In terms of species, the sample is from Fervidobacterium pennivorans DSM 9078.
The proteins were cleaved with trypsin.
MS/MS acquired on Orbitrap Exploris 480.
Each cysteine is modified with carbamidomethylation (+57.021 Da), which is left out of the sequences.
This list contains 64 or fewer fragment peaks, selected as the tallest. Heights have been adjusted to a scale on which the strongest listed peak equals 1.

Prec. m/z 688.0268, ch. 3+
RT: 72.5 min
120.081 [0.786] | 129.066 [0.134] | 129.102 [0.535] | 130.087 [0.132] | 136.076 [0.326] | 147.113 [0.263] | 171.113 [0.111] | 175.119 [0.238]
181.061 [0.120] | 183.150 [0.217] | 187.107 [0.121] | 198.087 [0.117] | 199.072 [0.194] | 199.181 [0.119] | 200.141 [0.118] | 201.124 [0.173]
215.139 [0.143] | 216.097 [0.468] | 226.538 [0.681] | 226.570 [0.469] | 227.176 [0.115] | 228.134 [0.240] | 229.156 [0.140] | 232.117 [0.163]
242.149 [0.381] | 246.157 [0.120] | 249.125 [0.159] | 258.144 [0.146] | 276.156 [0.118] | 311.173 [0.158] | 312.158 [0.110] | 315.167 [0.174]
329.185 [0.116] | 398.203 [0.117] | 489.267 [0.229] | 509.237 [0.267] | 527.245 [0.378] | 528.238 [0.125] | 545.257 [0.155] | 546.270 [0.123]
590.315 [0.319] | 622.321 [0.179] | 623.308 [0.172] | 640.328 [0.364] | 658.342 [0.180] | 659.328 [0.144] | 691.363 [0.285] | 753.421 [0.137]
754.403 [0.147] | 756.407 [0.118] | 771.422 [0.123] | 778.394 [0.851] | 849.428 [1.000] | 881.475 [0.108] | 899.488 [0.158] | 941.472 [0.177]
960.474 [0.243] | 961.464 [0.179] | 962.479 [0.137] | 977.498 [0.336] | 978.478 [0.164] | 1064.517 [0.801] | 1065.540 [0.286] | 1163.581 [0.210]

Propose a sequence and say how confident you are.
- ESLNTILQVSQASTTNVEK (confidence 0.99)

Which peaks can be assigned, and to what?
{"y1": 147.113, "y2": 276.156, "y4": 489.267, "y5": 590.315, "y6": 691.363, "y7": 778.394, "y8": 849.428, "y9": 977.498, "y10": 1064.517, "y11": 1163.581, "b5": 545.257, "b6": 658.342, "b7": 771.422, "b8": 899.488, "y1-H2O": 129.102, "y1-NH3": 130.087, "y2-H2O": 258.144, "y9-NH3": 960.474, "b2-H2O": 199.072, "b3-H2O": 312.158, "b5-H2O": 527.245, "b6-H2O": 640.328, "b7-H2O": 753.421, "b7-NH3": 754.403, "b8-H2O": 881.475, "int VS": 187.107, "int NT-H2O": 198.087, "int IL-CO": 199.181, "int LN-CO": 200.141, "int SL": 201.124, "int TI": 215.139, "int NT": 216.097, "int IL": 227.176, "int LN": 228.134, "int LQ": 242.149, "int LNT-H2O": 311.173, "int SLN": 315.167, "int LNT": 329.185}

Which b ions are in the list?
b5, b6, b7 and b8.

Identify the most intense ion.
The peak at m/z 849.428 is assigned to y8, which represents the last 8 residues (ASTTNVEK), charge 1+.

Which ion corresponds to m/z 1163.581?
That peak, m/z 1163.581, is y11: the last 11 residues (VSQASTTNVEK), charge 1+.